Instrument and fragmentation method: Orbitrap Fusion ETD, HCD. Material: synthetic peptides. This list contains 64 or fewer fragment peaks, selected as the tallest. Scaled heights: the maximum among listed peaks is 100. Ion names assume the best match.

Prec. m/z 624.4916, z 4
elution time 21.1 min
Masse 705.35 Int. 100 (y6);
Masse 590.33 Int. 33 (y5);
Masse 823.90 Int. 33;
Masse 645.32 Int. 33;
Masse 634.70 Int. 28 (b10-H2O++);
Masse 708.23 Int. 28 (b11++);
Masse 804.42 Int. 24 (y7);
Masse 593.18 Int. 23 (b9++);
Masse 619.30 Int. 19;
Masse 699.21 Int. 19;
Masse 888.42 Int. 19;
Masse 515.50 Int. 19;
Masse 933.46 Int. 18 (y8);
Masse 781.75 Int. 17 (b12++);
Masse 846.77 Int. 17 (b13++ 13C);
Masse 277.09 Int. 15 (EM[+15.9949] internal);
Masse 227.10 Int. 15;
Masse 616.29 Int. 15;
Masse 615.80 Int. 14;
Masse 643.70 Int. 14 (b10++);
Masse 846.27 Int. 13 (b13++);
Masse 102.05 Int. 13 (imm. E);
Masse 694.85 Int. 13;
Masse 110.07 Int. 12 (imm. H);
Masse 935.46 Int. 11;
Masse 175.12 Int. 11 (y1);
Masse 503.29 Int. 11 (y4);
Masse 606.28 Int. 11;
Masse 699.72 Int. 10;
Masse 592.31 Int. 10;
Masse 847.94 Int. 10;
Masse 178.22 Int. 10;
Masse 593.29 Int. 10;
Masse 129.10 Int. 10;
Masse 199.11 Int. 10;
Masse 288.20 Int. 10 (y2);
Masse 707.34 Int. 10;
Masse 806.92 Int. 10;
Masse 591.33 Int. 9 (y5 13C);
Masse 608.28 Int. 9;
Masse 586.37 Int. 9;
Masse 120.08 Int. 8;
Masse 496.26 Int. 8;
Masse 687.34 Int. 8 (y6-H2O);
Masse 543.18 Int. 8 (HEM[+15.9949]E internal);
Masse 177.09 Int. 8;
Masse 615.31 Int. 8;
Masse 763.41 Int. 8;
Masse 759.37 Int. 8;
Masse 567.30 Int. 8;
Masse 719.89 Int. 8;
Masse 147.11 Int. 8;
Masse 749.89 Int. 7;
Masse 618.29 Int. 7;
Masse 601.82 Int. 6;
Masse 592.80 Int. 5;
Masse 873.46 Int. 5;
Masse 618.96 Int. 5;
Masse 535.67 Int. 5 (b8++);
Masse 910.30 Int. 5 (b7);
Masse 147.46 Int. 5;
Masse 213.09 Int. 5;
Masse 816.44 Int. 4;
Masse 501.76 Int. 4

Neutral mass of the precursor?
2493.937 Da, calculated as (m/z − 1.00728) × 4.

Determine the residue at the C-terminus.
That is arginine (R).

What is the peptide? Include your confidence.
HDHEM[+15.9949]EDC[+57.0215]DTEM[+15.9949]EVDSSQLR (firm)

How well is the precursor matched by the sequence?
The m/z should be 624.4902 in theory, so the error is +2.2 ppm.

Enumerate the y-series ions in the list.
y1, y2, y4, y5, y6, y7 and y8.

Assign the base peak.
m/z: 705.35 | Ion: y6 | Description: the last 6 residues (DSSQLR), charge 1+

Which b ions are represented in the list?
b7, b8, b9, b10, b11, b12 and b13.